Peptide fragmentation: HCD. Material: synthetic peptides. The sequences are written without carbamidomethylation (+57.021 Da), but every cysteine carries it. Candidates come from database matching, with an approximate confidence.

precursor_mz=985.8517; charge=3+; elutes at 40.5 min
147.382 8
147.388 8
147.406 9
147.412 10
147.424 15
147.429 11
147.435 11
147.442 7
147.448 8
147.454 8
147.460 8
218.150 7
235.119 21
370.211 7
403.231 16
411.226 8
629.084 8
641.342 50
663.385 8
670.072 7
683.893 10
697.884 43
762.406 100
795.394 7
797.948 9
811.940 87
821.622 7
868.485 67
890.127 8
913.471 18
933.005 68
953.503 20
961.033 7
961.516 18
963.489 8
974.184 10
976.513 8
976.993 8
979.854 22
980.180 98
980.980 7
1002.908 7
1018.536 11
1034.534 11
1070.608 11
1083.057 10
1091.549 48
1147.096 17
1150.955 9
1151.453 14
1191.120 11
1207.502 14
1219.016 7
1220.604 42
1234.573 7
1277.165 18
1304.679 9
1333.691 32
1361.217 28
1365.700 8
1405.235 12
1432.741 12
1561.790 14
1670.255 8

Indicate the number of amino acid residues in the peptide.
It has 26 residues.

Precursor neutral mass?
It comes to 2954.533 Da, via (m/z − 1.00728) × 3.

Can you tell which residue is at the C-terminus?
Lysine, i.e. K.

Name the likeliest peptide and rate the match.
PHIQVRLGEHNIEVLEGNEQFINAAK [99%]

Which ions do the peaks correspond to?
y2 218.150 | y4 403.231 | y6 663.385 | y9 1034.534 | y10 1091.549 | y11 1220.604 | y12 1333.691 | y13 1432.741 | y14 1561.790 | y17 2+ 963.489 | y21 2+ 1191.120 | y23 2+ 1304.679 | y24 2+ 1361.217 | y25 3+ 953.503 | b2 235.119 | b11 2+ 641.342 | b12 2+ 697.884 | b13 2+ 762.406 | b14 2+ 811.940 | b15 2+ 868.485 | b16 2+ 933.005 | b17 2+ 961.516 | b18 2+ 1018.536 | b19 2+ 1083.057 | b20 2+ 1147.096 | b22 2+ 1277.165 | b25 2+ 1405.235 | precursor-H2O 3+ 979.854 | precursor-NH3 3+ 980.180 | internal-INAA 370.211